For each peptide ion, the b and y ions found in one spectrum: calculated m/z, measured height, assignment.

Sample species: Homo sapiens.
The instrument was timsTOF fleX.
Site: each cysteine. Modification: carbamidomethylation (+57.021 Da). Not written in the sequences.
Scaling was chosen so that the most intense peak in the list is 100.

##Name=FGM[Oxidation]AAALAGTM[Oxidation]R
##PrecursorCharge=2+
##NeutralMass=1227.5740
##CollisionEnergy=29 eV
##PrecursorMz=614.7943
Product m/z    RA             Ion
============================================
352.1326       57             b3
423.1697       82             b4
480.2235       53             y4
494.2068       81             b5
551.2606       73             y5
565.2439       80             b6
664.3447       72             y6
678.3279       91             b7
735.3818       100            y7
749.3651       69             b8
806.3865       10             b9
806.4189       40             y8
877.4560       58             y9
1081.5129      27             y11

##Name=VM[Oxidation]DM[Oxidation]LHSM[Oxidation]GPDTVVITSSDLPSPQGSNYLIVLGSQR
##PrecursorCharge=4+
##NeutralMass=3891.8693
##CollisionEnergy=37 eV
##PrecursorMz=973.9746
Product m/z    RA             Ion
============================================
390.2096       57             y3
447.2310       68             y4
560.3151       65             y5
659.3835       41             y6
731.8042       65             b13++
766.4150       59             y14++
772.4676       75             y7
781.3384       68             b14++
809.9310       91             y15++
837.8804       57             b15++
858.4574       44             y16++
885.5516       100            y8
888.4043       41             b16++
914.9995       62             y17++
972.5129       56             y18++
1032.9497      73             b19++
1048.6150      39             y9
1089.4918      52             b20++
1110.0687      68             y21++
1166.6108      23             y22++
1181.5342      47             b22++
1294.0898      28             b24++
1322.6006      44             b25++
1423.1381      73             b27++

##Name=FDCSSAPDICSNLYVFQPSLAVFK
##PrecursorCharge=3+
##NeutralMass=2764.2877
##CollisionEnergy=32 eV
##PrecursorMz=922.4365
Product m/z    RA             Ion
============================================
423.1333       51             b3
464.2867       78             y4
597.1973       67             b5
668.2344       100            b6
706.4028       93             y12++
761.4556       58             y7
889.5142       61             y8
1036.5826      74             y9
1049.5375      59             y18++
1128.5721      72             y20++
1298.7144      28             y11
1354.5038      28             b12
1612.8734      70             y14

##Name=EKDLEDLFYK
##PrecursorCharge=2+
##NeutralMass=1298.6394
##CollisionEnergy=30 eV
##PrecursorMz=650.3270
Product m/z    RA             Ion
============================================
310.1761       59             y2
457.2445       50             y3
570.3286       30             y4
615.2985       12             b5
685.3555       100            y5
814.3981       42             y6
927.4822       56             y7
1042.5092      36             y8
1153.5411      84             b9

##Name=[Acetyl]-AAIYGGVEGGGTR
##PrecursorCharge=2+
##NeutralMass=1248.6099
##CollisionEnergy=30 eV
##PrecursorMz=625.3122
Product m/z    RA             Ion
============================================
298.1761       36             b3
447.2310       47             y5
461.2395       37             b4
575.2824       18             b6
576.2736       56             y6
732.3635       25             y8
789.3849       100            y9
952.4483       84             y10
1065.5323      53             y11